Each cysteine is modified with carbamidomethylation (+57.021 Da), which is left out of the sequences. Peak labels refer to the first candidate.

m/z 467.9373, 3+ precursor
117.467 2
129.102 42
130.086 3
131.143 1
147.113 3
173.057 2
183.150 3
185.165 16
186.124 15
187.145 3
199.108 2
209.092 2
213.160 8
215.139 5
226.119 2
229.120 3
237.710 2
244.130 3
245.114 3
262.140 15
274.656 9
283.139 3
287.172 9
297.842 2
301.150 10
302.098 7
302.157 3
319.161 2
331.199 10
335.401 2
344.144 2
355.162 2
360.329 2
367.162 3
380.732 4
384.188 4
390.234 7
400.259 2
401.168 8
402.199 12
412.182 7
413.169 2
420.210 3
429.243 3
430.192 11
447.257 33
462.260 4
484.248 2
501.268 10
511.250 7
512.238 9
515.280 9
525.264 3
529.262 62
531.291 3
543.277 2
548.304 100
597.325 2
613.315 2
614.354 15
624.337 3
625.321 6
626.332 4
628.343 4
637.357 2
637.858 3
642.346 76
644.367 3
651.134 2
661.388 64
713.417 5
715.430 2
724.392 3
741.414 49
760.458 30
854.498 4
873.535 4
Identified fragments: 147.113 = y1; 262.140 = y2; 390.234 = y3; 447.257 = y4; 548.304 = y5; 274.656 = y5^2; 661.388 = y6; 331.199 = y6^2; 760.458 = y7; 380.732 = y7^2; 873.535 = y8; 637.357 = y12^2; 186.124 = b2; 301.150 = b3; 430.192 = b4; 529.262 = b5; 642.346 = b6; 741.414 = b7; 854.498 = b8; 628.343 = b12^2; 129.102 = y1-18; 130.086 = y1-17; 244.130 = y2-18; 245.114 = y2-17; 429.243 = y4-18; 644.367 = y6-17; 283.139 = b3-18; 412.182 = b4-18; 413.169 = b4-17; 511.250 = b5-18; 512.238 = b5-17; 624.337 = b6-18; 625.321 = b6-17; 724.392 = b7-17; 402.199 = a4; 501.268 = a5; 614.354 = a6; 713.417 = a7; 462.260 = p-17^3; 173.057 = GD internal; 185.165 = VI-28 internal; 187.145 = IT-28 internal; 213.160 = VI internal; 215.139 = IT internal; 229.120 = EV internal; 287.172 = TGK internal; 302.098 = GDE internal; 344.144 = DEV internal; 400.259 = ITGK internal; 401.168 = GDEV internal; 637.858 = y12^2 isotope
Peptide call: KGDEVIVITGKDK, 99%
Modified residues: none | Monoisotopic mass: 1400.7875 Da | Mass error: +1.8 ppm | Bonds covered: 12 of 12 | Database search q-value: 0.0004 | Protein match: Large ribosomal subunit protein uL24 (rplX, Q2SU38) | Position in protein: 6-18 | Taxon: Burkholderia thailandensis | Measured neutral mass: 1400.790 Da

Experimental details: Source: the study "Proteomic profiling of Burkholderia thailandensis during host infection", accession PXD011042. Species in the dataset: Homo sapiens and Burkholderia thailandensis. Click reaction with biotin-alkyne and streptavidin enrichment; short SDS-PAGE lane cut into 10 bands, in-gel trypsin digestion; nanoLC C18 coupled to Q Exactive, data-dependent top-15, label-free spectral counting. Sample conditions: extract: total lysate (input); fraction: gel band 10. Proteolytic enzyme: trypsin. The instrument in this experiment was Q Exactive.